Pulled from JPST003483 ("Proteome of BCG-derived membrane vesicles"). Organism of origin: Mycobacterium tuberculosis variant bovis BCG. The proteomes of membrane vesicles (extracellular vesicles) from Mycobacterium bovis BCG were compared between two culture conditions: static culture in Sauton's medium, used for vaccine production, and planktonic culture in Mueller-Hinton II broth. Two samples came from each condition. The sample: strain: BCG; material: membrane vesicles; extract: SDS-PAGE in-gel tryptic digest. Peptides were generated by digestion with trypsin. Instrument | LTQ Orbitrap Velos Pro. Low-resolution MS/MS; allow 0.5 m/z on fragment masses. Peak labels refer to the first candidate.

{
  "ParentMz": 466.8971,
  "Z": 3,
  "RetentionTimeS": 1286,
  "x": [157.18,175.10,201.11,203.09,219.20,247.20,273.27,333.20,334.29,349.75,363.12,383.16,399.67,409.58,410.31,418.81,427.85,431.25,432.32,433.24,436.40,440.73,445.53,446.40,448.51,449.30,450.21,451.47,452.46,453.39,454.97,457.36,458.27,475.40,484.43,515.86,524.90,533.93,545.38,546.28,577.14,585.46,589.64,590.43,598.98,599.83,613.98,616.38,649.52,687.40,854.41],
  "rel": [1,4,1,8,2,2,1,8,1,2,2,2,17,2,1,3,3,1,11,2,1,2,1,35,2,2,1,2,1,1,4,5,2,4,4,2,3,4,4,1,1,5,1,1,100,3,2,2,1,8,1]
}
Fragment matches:
203.09,b2
333.20,y3
399.67,y11+++
418.81,b8-H2O++
432.32,y4
433.24,y4 isotope
475.40,b9-H2O++
484.43,b9++
524.90,b10-H2O++
533.93,b10++
545.38,y5
546.28,y5 isotope
598.98,y11++
687.40,y7
Best match: TTPC[+57.0215]HDAALVSAR
Conf.: 99%
Modifications: carbamidomethylation on C4
Monoisotopic mass: 1397.6721 Da
Share of listed intensity explained: 62%
Backbone bonds with an ion: 5 of 12
Organism: Mycobacterium tuberculosis
Order not fixed by the main ion series: P3-D6, S11-R13